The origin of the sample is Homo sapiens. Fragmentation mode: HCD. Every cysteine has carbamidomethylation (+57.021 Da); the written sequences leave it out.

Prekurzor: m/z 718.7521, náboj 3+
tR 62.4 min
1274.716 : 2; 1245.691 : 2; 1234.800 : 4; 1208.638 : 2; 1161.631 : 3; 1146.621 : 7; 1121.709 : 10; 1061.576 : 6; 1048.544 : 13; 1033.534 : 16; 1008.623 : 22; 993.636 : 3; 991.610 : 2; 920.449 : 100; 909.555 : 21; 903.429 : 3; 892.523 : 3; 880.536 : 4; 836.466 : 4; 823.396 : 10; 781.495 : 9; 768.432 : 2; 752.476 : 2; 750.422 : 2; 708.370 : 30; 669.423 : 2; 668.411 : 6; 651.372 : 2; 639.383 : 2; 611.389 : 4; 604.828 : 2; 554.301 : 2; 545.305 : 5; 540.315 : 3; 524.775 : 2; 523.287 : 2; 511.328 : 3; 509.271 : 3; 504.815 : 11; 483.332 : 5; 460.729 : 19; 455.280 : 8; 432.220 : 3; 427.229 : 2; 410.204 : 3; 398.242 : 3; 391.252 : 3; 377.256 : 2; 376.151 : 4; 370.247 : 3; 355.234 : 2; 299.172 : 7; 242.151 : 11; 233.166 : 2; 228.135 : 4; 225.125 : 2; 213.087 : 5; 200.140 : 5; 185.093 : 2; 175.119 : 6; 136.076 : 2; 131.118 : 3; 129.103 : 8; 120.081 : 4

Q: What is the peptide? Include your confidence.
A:
1. KIQLQGLQVLLPDYLQER: 0.99

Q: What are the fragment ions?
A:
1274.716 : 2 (unassigned); 1245.691 : 2 (y10+); 1234.800 : 4 (b11+); 1208.638 : 2 (unassigned); 1161.631 : 3 (unassigned); 1146.621 : 7 (y9+); 1121.709 : 10 (b10+); 1061.576 : 6 (unassigned); 1048.544 : 13 (unassigned); 1033.534 : 16 (y8+); 1008.623 : 22 (b9+); 993.636 : 3 (unassigned); 991.610 : 2 (unassigned); 920.449 : 100 (y7+); 909.555 : 21 (b8+); 903.429 : 3 (y7-NH3+); 892.523 : 3 (b8-NH3+); 880.536 : 4 (unassigned); 836.466 : 4 (y14++); 823.396 : 10 (y6+); 781.495 : 9 (b7+); 768.432 : 2 (unassigned); 752.476 : 2 (unassigned); 750.422 : 2 (unassigned); 708.370 : 30 (y5+); 669.423 : 2 (unassigned); 668.411 : 6 (b6+); 651.372 : 2 (unassigned); 639.383 : 2 (unassigned); 611.389 : 4 (b5+); 604.828 : 2 (unassigned); 554.301 : 2 (unassigned); 545.305 : 5 (y4+); 540.315 : 3 (unassigned); 524.775 : 2 (unassigned); 523.287 : 2 (unassigned); 511.328 : 3 (unassigned); 509.271 : 3 (unassigned); 504.815 : 11 (b9++); 483.332 : 5 (b4+); 460.729 : 19 (y7++); 455.280 : 8 (b8++); 432.220 : 3 (y3+); 427.229 : 2 (QLQG internal); 410.204 : 3 (unassigned); 398.242 : 3 (GLQV internal); 391.252 : 3 (b7++); 377.256 : 2 (unassigned); 376.151 : 4 (PDY internal); 370.247 : 3 (b3+); 355.234 : 2 (IQL internal); 299.172 : 7 (LQG internal); 242.151 : 11 (IQ internal); 233.166 : 2 (b4-H2O++); 228.135 : 4 (QV internal); 225.125 : 2 (unassigned); 213.087 : 5 (PD internal); 200.140 : 5 (QV-CO internal); 185.093 : 2 (PD-CO internal); 175.119 : 6 (y1+); 136.076 : 2 (Y immonium); 131.118 : 3 (unassigned); 129.103 : 8 (unassigned); 120.081 : 4 (unassigned)

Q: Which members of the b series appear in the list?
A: b3, b4, b5, b6, b7, b8, b9, b10 and b11.

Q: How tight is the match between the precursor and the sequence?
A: The mass error is +6.3 ppm, as the calculated m/z is 718.7476.

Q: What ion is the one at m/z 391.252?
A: It is b7++ at m/z 391.252: the first 7 residues (KIQLQGL), charge 2+.